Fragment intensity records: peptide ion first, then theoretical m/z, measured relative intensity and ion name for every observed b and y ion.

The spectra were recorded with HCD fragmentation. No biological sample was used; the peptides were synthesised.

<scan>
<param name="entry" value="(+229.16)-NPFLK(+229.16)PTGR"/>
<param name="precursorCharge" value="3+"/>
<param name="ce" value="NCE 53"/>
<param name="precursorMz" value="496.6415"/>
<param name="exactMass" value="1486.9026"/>
<peaks>
<p mz="175.119" I="36" assignment="y1"/>
<p mz="232.140" I="12" assignment="y2"/>
<p mz="333.188" I="3" assignment="y3"/>
<p mz="344.213" I="100" assignment="b1"/>
<p mz="394.253" I="2" assignment="y5++"/>
<p mz="430.241" I="37" assignment="y4"/>
<p mz="441.266" I="17" assignment="b2"/>
<p mz="450.795" I="2" assignment="y6++"/>
<p mz="524.329" I="2" assignment="y7++"/>
<p mz="529.842" I="3" assignment="b5++"/>
<p mz="572.856" I="3" assignment="y8++"/>
<p mz="588.334" I="21" assignment="b3"/>
<p mz="701.418" I="6" assignment="b4"/>
<p mz="787.499" I="3" assignment="y5"/>
<p mz="900.583" I="2" assignment="y6"/>
</peaks>
</scan>

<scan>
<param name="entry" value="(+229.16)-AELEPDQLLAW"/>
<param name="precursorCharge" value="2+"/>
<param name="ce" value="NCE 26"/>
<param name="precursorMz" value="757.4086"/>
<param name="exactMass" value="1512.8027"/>
<peaks>
<p mz="205.097" I="17" assignment="y1"/>
<p mz="276.134" I="24" assignment="y2"/>
<p mz="389.218" I="3" assignment="y3"/>
<p mz="430.250" I="2" assignment="b2"/>
<p mz="543.334" I="7" assignment="b3"/>
<p mz="672.377" I="100" assignment="b4"/>
<p mz="842.441" I="2" assignment="y7"/>
<p mz="884.456" I="19" assignment="b6"/>
<p mz="1012.515" I="100" assignment="b7"/>
<p mz="1125.599" I="57" assignment="b8"/>
<p mz="1238.683" I="35" assignment="b9"/>
<p mz="1309.720" I="10" assignment="b10"/>
</peaks>
</scan>

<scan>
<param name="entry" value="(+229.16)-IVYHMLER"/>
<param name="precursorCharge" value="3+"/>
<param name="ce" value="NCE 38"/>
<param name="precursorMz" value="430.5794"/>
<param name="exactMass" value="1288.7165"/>
<peaks>
<p mz="175.119" I="41" assignment="y1"/>
<p mz="304.162" I="9" assignment="y2"/>
<p mz="343.176" I="14" assignment="y5++"/>
<p mz="343.254" I="67" assignment="b1"/>
<p mz="371.726" I="10" assignment="b4++"/>
<p mz="417.246" I="37" assignment="y3"/>
<p mz="424.708" I="2" assignment="y6++"/>
<p mz="437.246" I="2" assignment="b5++"/>
<p mz="442.323" I="100" assignment="b2"/>
<p mz="548.286" I="66" assignment="y4"/>
<p mz="605.386" I="57" assignment="b3"/>
<p mz="685.345" I="13" assignment="y5"/>
<p mz="742.445" I="3" assignment="b4"/>
<p mz="848.408" I="3" assignment="y6"/>
<p mz="947.477" I="2" assignment="y7"/>
</peaks>
</scan>